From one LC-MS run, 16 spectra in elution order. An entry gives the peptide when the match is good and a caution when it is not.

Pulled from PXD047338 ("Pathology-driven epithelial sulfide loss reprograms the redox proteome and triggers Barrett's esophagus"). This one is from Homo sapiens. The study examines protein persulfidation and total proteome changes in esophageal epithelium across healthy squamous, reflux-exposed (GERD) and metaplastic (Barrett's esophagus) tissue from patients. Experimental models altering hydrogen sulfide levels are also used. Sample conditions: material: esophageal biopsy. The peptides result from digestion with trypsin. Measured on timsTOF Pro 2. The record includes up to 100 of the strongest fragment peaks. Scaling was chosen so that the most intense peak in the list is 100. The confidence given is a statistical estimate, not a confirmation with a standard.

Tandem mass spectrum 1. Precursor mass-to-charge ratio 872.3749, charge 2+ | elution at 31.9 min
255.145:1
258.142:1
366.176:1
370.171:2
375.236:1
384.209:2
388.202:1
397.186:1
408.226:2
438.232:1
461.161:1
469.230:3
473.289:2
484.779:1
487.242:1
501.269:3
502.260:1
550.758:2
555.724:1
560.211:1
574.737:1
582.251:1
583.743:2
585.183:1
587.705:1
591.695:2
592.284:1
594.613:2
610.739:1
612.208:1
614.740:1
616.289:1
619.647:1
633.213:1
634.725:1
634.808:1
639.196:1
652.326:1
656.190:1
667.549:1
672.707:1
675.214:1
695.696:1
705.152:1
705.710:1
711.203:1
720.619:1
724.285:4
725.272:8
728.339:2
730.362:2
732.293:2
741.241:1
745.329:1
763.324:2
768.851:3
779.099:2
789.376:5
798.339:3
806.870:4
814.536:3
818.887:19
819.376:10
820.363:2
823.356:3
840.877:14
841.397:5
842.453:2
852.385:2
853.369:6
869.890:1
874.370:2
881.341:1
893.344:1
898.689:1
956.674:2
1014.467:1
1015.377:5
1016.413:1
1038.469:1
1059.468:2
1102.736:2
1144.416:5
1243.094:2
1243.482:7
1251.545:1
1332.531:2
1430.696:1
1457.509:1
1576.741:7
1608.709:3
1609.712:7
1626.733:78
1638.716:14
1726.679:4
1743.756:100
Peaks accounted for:
  724.285 y6
  1015.377 y8
  1144.416 y9
  1243.482 y10
  258.142 b3
  501.269 b6
  763.324 y14-H2O^2+
  1059.468 b11-H2O
Proposed peptides:
1. ISGGSVVEM[+31.9898]QGDEM[+15.9949]TR (possible, 40%)

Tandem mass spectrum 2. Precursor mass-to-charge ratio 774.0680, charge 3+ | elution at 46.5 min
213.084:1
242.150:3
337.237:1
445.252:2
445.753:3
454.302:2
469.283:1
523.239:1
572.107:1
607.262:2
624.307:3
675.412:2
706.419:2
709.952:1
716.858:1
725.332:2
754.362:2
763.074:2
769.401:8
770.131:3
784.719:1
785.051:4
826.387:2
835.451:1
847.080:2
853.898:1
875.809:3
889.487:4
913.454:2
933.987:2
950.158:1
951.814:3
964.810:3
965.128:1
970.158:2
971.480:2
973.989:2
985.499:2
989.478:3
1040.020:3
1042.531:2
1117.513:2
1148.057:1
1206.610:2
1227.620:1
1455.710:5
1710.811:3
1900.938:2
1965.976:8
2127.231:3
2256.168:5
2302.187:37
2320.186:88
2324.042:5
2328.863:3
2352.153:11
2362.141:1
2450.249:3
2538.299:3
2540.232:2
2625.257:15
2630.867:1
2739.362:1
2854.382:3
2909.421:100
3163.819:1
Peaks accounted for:
  889.487 y7
  445.252 y7^2+
  1206.610 y10
  1710.811 y14
  1965.976 y17
  242.150 b2
  454.302 b4
  706.419 b7-H2O
  2320.186 p
Proposed peptides:
1. QLIVGVNKM[+15.9949]DSTEPPYSQK[+14.0157]R (unlikely, 35%)

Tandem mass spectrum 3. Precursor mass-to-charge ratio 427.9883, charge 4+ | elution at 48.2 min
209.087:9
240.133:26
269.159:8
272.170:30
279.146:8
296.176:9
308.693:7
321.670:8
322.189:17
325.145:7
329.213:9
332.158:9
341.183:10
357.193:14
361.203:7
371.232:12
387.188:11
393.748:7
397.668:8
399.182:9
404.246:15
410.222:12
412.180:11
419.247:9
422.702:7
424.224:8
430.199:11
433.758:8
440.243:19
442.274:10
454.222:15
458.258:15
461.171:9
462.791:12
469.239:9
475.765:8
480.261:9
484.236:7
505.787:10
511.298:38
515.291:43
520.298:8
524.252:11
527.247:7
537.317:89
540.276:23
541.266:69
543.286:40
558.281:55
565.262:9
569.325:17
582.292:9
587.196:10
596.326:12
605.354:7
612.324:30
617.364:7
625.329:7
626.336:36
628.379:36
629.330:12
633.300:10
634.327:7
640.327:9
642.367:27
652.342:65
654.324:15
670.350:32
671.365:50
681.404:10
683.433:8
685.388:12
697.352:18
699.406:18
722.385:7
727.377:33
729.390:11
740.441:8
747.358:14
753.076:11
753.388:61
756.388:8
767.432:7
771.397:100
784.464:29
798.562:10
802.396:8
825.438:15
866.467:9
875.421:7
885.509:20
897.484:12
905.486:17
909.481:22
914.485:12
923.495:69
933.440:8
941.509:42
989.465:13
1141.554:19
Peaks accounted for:
  272.170 y2
  670.350 y6
  771.397 y7
  941.509 y9
  558.281 b5
  671.365 b6
  825.438 b8
  520.298 b10^2+
  537.317 y5-H2O
  269.159 y5-H2O^2+
  652.342 y6-H2O
  753.388 y7-H2O
  866.467 y8-H2O
  923.495 y9-H2O
  625.329 y12-NH3^2+
  540.276 b5-H2O
  541.266 b5-NH3
  387.188 internal GLTD
  484.236 internal PGLTD
Proposed peptides:
1. KGEKDIPGLTDTT[-18.0106]VPR (unlikely, 15%)
2. KGEKDIPGLTDT[-18.0106]TVPR (unlikely, 15%)
3. KGEKDIPGLTD[-18.0106]TTVPR (unlikely, 10%)
The peaks do not settle the modification site.

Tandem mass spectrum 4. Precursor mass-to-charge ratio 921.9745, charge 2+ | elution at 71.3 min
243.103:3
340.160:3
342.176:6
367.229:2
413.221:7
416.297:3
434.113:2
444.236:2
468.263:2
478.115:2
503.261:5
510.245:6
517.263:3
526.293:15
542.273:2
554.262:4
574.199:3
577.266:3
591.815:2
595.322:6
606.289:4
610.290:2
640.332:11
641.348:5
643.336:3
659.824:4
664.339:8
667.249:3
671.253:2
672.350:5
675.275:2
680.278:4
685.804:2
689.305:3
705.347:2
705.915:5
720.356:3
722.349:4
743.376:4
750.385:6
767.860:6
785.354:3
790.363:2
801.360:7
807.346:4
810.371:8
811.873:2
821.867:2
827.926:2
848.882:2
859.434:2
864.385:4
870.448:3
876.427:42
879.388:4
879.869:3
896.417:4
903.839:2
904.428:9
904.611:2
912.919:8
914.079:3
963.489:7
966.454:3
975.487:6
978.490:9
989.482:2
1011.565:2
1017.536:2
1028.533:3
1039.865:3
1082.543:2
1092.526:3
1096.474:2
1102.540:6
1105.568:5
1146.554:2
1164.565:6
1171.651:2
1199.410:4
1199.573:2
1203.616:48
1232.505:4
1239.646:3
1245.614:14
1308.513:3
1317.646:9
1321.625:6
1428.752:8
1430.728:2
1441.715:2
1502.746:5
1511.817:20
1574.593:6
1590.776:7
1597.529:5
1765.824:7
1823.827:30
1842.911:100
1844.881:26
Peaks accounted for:
  517.263 y4
  664.339 y5
  978.490 y8
  1203.616 y10
  1317.646 y11
  1430.728 y12
  243.103 b2
  342.176 b3
  413.221 b4
  526.293 b5
  640.332 b6
  1441.715 b13
  720.356 b7-NH3
Proposed peptides:
1. NQVALNPQNTVFDAK[+27.9949]R (probable, 85%)
Formula: C79H127N25O26
Protein match: Heat shock 70 kDa protein 1A (HSPA1A, P0DMV8)
Protein positions: 57-72

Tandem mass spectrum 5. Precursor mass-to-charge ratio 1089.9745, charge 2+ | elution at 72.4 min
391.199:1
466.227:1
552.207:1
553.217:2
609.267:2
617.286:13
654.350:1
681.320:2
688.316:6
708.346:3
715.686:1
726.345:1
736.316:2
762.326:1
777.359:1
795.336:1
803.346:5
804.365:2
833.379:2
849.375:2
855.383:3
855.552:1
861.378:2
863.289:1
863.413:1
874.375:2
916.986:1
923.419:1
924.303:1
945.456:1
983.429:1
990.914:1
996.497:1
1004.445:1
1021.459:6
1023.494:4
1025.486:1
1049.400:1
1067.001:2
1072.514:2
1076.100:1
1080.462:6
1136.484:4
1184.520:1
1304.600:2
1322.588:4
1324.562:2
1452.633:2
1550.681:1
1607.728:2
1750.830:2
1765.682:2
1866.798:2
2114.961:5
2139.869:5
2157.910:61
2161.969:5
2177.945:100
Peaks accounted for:
  391.199 y3
  617.286 y5
  688.316 y6
  803.346 y7
  874.375 y8
  1021.459 y9
  1136.484 y10
  1324.562 y12
  726.345 b6
  855.383 b7
  1004.445 y9-NH3
  609.267 b5-H2O
  708.346 b6-H2O
Proposed peptides:
1. FYQTSVESTDFAN[+0.9840]APEESR (confident, 99%)
Formula: C94H135N23O37
Protein match: Serpin B4 (SERPINB4, P48594)
Protein positions: 126-144

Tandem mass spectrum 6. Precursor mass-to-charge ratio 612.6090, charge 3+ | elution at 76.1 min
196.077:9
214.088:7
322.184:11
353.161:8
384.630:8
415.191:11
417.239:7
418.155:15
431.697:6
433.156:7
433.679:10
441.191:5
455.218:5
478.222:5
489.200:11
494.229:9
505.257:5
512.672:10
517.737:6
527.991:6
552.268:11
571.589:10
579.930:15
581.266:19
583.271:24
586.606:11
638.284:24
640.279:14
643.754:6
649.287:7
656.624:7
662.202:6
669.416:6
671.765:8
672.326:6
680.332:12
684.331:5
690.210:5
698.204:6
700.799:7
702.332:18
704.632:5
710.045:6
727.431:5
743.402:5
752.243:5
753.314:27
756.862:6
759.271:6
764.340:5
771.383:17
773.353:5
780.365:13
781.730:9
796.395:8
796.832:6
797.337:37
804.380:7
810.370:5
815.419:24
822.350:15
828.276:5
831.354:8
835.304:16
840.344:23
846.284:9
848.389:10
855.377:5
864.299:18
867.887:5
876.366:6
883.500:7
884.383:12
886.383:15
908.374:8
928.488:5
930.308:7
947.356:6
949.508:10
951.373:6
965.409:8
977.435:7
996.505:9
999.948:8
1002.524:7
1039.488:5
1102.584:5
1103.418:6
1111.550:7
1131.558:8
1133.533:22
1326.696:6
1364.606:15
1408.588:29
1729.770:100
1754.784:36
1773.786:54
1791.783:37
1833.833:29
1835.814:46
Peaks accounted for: no assignments
Proposed peptides: unidentified

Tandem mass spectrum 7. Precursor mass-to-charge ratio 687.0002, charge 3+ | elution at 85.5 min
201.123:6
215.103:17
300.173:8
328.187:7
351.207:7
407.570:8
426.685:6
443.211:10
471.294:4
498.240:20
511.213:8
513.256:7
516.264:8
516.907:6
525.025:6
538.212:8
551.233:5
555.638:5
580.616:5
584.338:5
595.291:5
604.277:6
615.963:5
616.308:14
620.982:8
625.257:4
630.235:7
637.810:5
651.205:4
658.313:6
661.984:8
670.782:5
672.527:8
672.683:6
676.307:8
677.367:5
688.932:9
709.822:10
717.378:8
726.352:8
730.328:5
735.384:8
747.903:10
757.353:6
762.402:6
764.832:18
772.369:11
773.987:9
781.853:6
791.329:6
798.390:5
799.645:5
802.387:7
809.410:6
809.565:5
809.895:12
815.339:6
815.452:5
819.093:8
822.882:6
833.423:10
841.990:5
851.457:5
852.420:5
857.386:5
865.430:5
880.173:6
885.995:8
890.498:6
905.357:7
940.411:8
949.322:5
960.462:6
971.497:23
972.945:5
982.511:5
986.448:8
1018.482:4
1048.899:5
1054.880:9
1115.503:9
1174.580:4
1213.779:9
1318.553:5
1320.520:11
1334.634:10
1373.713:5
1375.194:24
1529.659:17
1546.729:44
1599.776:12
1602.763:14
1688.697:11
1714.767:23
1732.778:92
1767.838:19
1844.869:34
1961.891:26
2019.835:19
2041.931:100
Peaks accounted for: no assignments
Proposed peptides: no peptide assigned

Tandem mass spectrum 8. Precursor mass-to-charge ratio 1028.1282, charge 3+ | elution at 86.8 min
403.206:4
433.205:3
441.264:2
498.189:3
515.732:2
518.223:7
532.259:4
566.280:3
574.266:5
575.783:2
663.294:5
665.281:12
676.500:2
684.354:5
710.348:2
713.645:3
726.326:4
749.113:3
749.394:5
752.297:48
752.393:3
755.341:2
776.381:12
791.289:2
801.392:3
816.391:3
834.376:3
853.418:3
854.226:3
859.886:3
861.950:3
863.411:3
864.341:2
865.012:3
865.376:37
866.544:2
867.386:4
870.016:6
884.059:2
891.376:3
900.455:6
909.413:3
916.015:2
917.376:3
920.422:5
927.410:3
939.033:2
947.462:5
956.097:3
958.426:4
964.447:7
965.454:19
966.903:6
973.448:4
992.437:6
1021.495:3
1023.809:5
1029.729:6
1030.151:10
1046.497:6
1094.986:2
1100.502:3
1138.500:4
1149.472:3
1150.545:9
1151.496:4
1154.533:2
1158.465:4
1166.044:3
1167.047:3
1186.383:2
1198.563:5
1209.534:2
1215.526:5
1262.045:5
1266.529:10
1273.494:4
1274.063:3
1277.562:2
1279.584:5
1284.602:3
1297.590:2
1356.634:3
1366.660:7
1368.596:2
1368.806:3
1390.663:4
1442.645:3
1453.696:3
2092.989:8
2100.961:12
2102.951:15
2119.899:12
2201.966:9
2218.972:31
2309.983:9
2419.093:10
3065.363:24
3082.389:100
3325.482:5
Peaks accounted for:
  403.206 y3
  518.223 y4
  752.297 y6
  865.376 y7
  964.447 y8
  532.259 y9^2+
  1150.545 y10
  575.783 y10^2+
  1279.584 y11
  663.294 b6
  776.381 b7
  863.411 b8
  801.392 b14^2+
  1166.044 b21^2+
  1046.497 y9-NH3
  2201.966 y19-H2O
  973.448 b9-H2O
  958.426 b17-NH3^2+
  2100.961 b19-H2O
  1100.502 b20-H2O^2+
  1274.063 b23-H2O^2+
  3082.389 p
Proposed peptides:
1. ALYDAELSQMQTHISDT[+27.9949]SVVLSM[+15.9949]DNNR (possible, 40%)

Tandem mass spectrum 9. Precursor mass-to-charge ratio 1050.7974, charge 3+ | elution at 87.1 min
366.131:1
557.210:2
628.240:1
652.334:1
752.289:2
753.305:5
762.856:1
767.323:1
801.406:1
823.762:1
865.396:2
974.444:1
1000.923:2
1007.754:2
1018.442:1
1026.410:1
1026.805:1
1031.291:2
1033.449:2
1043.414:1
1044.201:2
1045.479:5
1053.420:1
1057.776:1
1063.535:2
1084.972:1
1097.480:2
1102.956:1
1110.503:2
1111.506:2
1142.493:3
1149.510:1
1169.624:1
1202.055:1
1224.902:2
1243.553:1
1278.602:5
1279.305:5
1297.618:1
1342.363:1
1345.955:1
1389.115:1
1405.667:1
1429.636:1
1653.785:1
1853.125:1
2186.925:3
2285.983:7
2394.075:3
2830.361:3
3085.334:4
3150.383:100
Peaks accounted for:
  752.289 y6
  865.396 y7
  1063.535 y9
  767.323 y13^2+
  1000.923 b17^2+
  2186.925 b19
  2285.983 b20
  1243.553 b22^2+
  2394.075 y21-CH4SO
  1084.972 b19-H2O^2+
  3150.383 p
Proposed peptides:
1. TLYDAELSQMQSHIS[+79.9663]DTSVVLSM[+15.9949]DNNR (unlikely, 25%)
2. TLYDAELSQMQS[+79.9663]HISDTSVVLSM[+15.9949]DNNR (unlikely, 10%)
3. TLYDAELS[+79.9663]QMQSHISDTSVVLSM[+15.9949]DNNR (unlikely, 10%)
4. TLYDAELSQMQSHISDT[+79.9663]SVVLSM[+15.9949]DNNR (unlikely, 5%)
The peaks do not settle the modification site.

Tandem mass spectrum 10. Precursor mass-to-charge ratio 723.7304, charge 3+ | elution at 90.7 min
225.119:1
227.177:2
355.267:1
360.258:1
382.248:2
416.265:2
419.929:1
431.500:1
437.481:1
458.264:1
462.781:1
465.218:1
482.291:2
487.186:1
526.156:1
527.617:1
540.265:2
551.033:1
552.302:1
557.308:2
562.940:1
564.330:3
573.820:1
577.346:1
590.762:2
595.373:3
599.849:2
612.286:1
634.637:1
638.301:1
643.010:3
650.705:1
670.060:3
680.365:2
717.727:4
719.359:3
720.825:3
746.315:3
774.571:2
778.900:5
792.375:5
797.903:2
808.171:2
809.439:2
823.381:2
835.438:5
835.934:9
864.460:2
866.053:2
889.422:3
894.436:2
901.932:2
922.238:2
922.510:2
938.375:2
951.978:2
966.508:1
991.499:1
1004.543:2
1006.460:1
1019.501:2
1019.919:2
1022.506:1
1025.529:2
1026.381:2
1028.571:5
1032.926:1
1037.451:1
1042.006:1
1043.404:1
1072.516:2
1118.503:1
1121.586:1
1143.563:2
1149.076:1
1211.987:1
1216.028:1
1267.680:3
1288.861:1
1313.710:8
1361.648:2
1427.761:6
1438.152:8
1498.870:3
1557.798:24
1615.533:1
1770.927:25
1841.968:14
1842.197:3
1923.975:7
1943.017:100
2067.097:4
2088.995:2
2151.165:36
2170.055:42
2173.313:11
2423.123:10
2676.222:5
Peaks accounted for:
  599.849 y10^2+
  1313.710 y11
  1427.761 y12
  778.900 y13^2+
  835.438 y14^2+
  1770.927 y15
  1841.968 y16
  1943.017 y17
  1028.571 y18^2+
  227.177 b2
  482.291 b5-H2O
  595.373 b6-H2O
  717.727 p-H2O^3+
  835.934 y14^2+ iso1
Proposed peptides:
1. ILTATIENN[+0.9840]RVILEIDNAR (probable, 85%)
2. ILTATIENNRVILEIDN[+0.9840]AR (unlikely, 5%)
The peaks do not settle the modification site.
Formula: C93H161N27O32
Protein match: Keratin, type I cytoskeletal 13 (KRT13, P13646)
Protein positions: 166-184

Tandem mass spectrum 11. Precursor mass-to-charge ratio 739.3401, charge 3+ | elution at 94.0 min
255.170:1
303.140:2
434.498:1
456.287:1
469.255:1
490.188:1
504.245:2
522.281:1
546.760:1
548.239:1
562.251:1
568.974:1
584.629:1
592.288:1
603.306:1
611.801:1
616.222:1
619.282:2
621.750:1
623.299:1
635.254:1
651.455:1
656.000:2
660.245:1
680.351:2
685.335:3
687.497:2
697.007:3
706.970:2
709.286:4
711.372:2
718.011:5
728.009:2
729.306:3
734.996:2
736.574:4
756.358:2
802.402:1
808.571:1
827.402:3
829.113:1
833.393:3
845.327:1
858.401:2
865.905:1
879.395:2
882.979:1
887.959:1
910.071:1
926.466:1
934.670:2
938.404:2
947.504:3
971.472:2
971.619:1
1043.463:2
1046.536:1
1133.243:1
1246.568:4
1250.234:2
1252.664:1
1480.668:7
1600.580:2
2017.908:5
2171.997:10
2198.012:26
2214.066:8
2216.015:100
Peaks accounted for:
  469.255 y3
  685.335 y5
  756.358 y6
  827.402 y7
  926.466 y8
  660.245 b6
  858.401 b8
  971.472 b9
  718.011 p-CH4SO^3+
  2216.015 p
Proposed peptides:
1. AGYTDKVVIGM[+15.9949]DVAASEFFR, carrying an aluminium ion in place of three protons (+23.958 Da) at an undetermined site (possible, 40%)

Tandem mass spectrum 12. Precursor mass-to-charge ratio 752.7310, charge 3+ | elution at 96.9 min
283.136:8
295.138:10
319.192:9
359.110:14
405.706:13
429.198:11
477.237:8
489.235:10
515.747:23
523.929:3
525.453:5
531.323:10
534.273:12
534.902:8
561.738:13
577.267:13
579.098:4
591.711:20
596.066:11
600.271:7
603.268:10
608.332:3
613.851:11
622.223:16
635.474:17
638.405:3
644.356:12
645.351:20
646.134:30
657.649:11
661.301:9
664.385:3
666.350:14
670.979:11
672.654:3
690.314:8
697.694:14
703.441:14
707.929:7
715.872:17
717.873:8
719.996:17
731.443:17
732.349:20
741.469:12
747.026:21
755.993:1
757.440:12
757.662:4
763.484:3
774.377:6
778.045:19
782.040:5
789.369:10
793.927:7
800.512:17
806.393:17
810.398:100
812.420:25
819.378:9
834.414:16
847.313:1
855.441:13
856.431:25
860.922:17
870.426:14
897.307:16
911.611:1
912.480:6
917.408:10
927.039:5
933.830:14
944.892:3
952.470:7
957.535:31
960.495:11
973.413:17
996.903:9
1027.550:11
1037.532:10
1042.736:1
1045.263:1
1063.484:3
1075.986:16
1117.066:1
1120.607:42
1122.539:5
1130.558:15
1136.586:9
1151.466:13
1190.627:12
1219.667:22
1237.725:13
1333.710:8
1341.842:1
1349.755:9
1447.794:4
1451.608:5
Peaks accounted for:
  600.271 y6
  810.398 y8
  405.706 y8^2+
  1037.532 y10
  731.443 b7
  957.535 b9
  1120.607 b10
  1219.667 b11
  1333.710 b12
  489.235 internal PEYV
Proposed peptides:
1. LKAFLASPEYVNLPIN[-17.0265]GNGKQ (unlikely, 15%)
2. LKAFLASPEYVNLPINGN[-17.0265]GKQ (unlikely, 15%)
The peaks do not settle the modification site.

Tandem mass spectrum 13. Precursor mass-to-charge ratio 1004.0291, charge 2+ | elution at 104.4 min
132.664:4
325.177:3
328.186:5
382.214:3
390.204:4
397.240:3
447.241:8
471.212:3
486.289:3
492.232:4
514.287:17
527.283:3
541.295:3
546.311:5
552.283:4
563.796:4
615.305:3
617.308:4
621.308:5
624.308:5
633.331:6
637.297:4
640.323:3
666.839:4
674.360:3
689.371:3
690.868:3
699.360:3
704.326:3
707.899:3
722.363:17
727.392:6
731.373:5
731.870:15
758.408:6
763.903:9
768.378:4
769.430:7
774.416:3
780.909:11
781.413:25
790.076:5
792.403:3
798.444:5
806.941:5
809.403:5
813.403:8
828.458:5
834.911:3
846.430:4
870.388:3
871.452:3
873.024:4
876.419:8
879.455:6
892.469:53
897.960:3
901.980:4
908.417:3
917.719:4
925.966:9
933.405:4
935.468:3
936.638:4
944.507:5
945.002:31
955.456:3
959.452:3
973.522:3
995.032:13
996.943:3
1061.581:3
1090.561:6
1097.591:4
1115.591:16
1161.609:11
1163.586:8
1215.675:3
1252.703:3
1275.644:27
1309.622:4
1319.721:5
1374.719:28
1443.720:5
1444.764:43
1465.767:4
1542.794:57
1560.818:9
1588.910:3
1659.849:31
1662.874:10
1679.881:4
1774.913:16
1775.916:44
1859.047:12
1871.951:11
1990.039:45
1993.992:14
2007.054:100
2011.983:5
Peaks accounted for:
  447.241 y4
  546.311 y5
  1115.591 y11
  637.297 b6
  892.469 b8
  1090.561 b10
  1161.609 b11
  1275.644 b12
  1374.719 b13
  731.373 b14^2+
  1560.818 b15
  780.909 b15^2+
  1774.913 b17
  944.507 b18^2+
  828.458 y8-H2O
  1097.591 y11-H2O
  1775.916 y17-NH3
  1443.720 b14-H2O
  722.363 b14-H2O^2+
  1542.794 b15-H2O
  879.455 b17-NH3^2+
  995.032 p-H2O^2+
  2007.054 p
  328.186 internal VDL
Proposed peptides:
1. LTGM[+15.9949]AFRVPTANVSVVDLT (confident, 99%)
Formula: C88H147N23O28S
Protein match: Glyceraldehyde-3-phosphate dehydrogenase (GAPDH, P04406)
Protein positions: 228-246
Termini: one end was not made by the enzyme

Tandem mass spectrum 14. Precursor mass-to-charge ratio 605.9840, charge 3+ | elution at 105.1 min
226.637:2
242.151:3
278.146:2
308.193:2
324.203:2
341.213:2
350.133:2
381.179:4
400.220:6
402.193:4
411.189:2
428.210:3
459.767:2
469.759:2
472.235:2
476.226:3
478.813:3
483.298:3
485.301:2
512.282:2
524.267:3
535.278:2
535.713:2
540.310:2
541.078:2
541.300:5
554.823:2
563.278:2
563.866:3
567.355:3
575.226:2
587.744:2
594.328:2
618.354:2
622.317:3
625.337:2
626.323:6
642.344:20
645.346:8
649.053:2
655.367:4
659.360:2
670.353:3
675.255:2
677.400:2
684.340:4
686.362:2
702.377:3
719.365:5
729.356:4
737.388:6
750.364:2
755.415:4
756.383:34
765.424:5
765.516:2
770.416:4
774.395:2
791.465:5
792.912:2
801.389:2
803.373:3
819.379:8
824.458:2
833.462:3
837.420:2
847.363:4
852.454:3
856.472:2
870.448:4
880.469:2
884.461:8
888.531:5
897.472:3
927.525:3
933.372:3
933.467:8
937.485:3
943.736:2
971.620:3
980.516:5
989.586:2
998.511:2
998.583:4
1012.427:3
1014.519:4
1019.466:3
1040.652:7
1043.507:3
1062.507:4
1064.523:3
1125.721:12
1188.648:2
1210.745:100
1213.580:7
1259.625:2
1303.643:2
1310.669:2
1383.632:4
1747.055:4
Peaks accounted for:
  381.179 y3
  622.317 y5
  1303.643 y11
  737.388 y13^2+
  400.220 b4
  642.344 b6
  755.415 b7
  884.461 b8
  801.389 y7-H2O
  1043.507 y9-H2O
  792.912 y14-NH3^2+
  980.516 b9-NH3
  856.472 a8
Proposed peptides:
1. TLQGLEIELQS[-18.0106]QLSM[+15.9949]K (unlikely, 25%)

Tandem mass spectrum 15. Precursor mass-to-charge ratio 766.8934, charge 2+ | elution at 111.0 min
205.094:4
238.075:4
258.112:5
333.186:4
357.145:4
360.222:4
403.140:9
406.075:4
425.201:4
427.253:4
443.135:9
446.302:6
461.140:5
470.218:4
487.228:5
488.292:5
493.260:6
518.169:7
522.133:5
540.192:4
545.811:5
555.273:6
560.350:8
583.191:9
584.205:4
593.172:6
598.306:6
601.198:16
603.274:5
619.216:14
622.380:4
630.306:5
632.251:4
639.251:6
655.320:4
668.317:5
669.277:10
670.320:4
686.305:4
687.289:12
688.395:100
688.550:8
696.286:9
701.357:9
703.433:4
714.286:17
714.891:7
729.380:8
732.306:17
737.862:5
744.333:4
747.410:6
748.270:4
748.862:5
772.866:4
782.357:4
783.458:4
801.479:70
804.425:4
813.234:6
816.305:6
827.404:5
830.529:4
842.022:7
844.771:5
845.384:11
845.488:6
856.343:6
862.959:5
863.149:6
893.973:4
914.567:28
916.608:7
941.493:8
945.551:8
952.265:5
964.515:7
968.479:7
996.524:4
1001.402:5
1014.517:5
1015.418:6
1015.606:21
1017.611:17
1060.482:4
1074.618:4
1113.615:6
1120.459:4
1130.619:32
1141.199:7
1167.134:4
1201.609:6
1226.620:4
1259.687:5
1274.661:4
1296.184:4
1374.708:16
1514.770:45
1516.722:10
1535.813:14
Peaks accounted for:
  333.186 y3
  688.395 y6
  801.479 y7
  914.567 y8
  1015.606 y9
  1130.619 y10
  1259.687 y11
  1374.708 y12
  403.140 b4
  518.169 b5
  619.216 b6
  732.306 b7
  845.384 b8
  783.458 y7-H2O
  1113.615 y10-NH3
  729.380 y13-H2O^2+
  601.198 b6-H2O
  714.286 b7-H2O
  427.253 internal EILA
Proposed peptides:
1. GTDEDTLIEILASR (confident, 99%)
Formula: C64H109N17O26
Protein match: Annexin A1 (ANXA1, P04083)
Protein positions: 131-144
Termini: one end was not made by the enzyme

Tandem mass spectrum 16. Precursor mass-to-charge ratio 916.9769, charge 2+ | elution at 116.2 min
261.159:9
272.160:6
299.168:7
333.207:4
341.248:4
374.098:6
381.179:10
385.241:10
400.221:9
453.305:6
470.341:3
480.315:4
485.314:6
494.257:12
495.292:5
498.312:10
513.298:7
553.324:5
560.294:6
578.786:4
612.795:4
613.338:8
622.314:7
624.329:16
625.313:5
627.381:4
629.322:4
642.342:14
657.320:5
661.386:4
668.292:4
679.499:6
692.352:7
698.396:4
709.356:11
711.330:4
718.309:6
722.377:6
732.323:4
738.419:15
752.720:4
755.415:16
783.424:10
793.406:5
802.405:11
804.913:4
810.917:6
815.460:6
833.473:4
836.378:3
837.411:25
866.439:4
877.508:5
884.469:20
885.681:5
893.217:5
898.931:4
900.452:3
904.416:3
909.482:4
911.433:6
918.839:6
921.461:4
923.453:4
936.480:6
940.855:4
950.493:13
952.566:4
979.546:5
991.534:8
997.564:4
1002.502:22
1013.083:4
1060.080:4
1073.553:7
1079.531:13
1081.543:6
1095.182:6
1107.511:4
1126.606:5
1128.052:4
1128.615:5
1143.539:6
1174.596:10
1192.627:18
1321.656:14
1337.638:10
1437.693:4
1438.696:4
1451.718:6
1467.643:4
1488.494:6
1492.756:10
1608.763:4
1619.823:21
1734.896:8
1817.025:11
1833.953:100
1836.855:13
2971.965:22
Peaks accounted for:
  381.179 y3
  494.257 y4
  622.314 y5
  709.356 y6
  837.411 y7
  950.493 y8
  1079.531 y9
  1192.627 y10
  1321.656 y11
  810.917 y14^2+
  1128.615 y10-CH4SO
  1174.596 y10-H2O
  802.405 y14-NH3^2+
  624.329 b6-NH3
  866.439 b8-NH3
  979.546 b9-NH3
Proposed peptides:
1. VLQ[+0.9840]GLEIELQSQLSM[+15.9949]K (possible, 55%)
2. VLQGLEIELQSQLSM[+15.9949]K selected as M+1 (unlikely, 5%)
The 1 Da shift has two readings: isotope or deamidation.